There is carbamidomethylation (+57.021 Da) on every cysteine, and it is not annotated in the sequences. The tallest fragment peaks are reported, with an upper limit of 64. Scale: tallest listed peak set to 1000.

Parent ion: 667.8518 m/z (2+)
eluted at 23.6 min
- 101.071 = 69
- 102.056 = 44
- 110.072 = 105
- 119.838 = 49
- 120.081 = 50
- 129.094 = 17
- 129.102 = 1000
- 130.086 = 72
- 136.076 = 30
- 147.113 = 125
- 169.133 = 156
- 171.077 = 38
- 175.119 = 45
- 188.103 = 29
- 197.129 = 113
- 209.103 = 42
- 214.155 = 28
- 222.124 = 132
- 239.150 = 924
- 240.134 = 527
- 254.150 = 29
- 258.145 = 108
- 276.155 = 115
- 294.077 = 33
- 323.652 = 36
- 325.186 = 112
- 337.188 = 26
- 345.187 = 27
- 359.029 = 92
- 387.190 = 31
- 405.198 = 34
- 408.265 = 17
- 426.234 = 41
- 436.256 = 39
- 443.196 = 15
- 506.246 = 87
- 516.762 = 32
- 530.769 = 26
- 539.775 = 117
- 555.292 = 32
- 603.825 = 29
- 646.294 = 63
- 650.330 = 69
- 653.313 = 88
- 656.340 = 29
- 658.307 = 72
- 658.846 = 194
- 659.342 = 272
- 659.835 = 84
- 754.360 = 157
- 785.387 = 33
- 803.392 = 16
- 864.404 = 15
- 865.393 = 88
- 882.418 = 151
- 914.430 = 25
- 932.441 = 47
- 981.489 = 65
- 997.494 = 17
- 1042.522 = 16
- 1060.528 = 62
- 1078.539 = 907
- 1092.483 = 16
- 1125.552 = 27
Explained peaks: a1 101.071 | immonium E 102.056 | immonium F 120.081 | y1-H2O 129.102 | y1-NH3 130.086 | y1 147.113 | internal-PV-CO 169.133 | internal-PV 197.129 | b2-H2O 239.150 | b2-NH3 240.134 | y2-H2O 258.145 | y2 276.155 | internal-PVQ 325.186 | b3-NH3 337.188 | y3-H2O 387.190 | y3 405.198 | internal-PVQT 426.234 | b4-NH3 436.256 | y4 506.246 | y9-H2O++ 530.769 | y9++ 539.775 | y10++ 603.825 | y5 653.313 | p-H2O++ 658.846 | p-NH3++ 659.342 | y6 754.360 | y7-H2O 864.404 | y7-NH3 865.393 | y7 882.418 | y8 981.489 | b9-NH3 1042.522 | y9-H2O 1060.528 | y9 1078.539
Best hit: QKPVQTFTEEK - 99%
Modified residues: none | Calculated mass: 1333.6878 Da | Explained intensity: 82% | Backbone bonds with an ion: 10 of 10 | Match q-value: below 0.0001 | Protein match: Tropomodulin-3 (TMOD3, Q9NYL9) | Species: Homo sapiens | Measured neutral mass: 1333.689 Da | Order taken from the database: none

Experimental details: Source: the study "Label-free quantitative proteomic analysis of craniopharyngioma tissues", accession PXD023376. The sample was prepared from Homo sapiens. Label-free proteomic comparison of the two craniopharyngioma subtypes, adamantinomatous (ACP) and papillary (PCP), using frozen tumor tissue. Six ACP and six PCP tumors were each analysed by single-run LC-MS/MS to find subtype-associated protein changes. Sample conditions: material: tumor tissue; clinical group: adamantinomatous craniopharyngioma. The peptides come from proteins digested with trypsin. MS/MS on Q Exactive Plus, fragmentation by HCD.